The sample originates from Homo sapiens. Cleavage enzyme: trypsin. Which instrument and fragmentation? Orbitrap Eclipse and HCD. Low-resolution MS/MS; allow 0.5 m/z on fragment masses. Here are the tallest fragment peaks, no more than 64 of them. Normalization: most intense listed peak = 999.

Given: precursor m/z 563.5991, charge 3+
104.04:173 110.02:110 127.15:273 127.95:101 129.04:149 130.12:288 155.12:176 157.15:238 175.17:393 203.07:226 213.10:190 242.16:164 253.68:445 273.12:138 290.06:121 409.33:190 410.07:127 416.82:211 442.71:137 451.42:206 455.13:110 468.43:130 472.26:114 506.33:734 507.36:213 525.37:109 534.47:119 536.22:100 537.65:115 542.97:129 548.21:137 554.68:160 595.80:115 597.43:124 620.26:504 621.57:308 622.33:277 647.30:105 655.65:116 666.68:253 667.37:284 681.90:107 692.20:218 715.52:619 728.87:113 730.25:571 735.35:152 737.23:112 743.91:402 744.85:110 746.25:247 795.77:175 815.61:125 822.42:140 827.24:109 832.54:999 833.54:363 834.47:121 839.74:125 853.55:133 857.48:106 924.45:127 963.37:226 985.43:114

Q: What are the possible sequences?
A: TTGPPSGQMPDNPPHR
Match probability: 99%

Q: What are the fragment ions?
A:
immonium M 104.04
immonium H 110.02
y1 175.17
b2 203.07
b3-H2O 242.16
y4++ 253.68
y3 409.33
y7++ 416.82
y4 506.33
y4 M+1 507.36
y5 620.26
y13++ 715.52
y6 735.35
y14++ 743.91
y7 832.54
y7 M+1 833.54
b9 857.48
y8 963.37